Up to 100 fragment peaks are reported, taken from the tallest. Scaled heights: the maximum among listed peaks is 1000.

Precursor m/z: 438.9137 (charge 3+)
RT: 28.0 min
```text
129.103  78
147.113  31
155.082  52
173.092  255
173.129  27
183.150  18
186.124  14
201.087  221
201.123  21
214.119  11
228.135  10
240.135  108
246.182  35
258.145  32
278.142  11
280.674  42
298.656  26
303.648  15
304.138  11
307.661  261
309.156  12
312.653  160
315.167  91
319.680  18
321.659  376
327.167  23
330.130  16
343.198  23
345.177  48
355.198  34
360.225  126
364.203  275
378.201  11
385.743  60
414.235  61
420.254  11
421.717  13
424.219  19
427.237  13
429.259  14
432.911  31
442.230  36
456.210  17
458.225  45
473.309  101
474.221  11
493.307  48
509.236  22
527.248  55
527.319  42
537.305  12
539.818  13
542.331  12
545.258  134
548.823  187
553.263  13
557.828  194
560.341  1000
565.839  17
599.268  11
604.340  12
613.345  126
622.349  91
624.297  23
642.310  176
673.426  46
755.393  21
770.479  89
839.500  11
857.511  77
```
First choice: AEEKSPISINVK 99%
Modifications: none
Molecular formula: C57H99N15O20
Backbone bonds with an ion: 11 of 11
Residues whose order the peaks leave open: none
Explained peaks: 129.103 = y_1-H2O, 147.113 = y_1, 173.092 = a_2, 173.129 = IS-CO internal, 186.124 = NV-CO internal, 201.087 = b_2, 201.123 = IS internal, 214.119 = NV internal, 228.135 = IN internal, 240.135 = EK-H2O internal, 246.182 = y_2, 258.145 = EK internal, 280.674 = y_5(2+), 312.653 = b_6-H2O(2+), 315.167 = SIN internal, 321.659 = b_6(2+), 327.167 = EKS-H2O internal, 330.130 = b_3, 343.198 = y_3-NH3, 345.177 = EKS internal, 360.225 = y_3, 378.201 = b_7(2+), 385.743 = y_7(2+), 414.235 = SINV internal, 420.254 = y_8-H2O(2+), 421.717 = b_8(2+), 429.259 = y_8(2+), 432.911 = precursor-H2O(3+), 442.230 = EKSP internal, 458.225 = b_4, 473.309 = y_4, 474.221 = EEKS internal, 493.307 = y_9(2+), 527.248 = b_5-H2O, 542.331 = y_5-H2O, 545.258 = b_5, 548.823 = y_10-H2O(2+), 557.828 = y_10(2+), 560.341 = y_5, 613.345 = y_11-H2O(2+), 622.349 = y_11(2+), 624.297 = b_6-H2O, 642.310 = b_6, 673.426 = y_6, 755.393 = b_7, 770.479 = y_7, 839.500 = y_8-H2O, 857.511 = y_8

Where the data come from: Conditions of this sample: run type: standard. Which fragmentation method? HCD. No biological sample was used; the peptides were synthesised.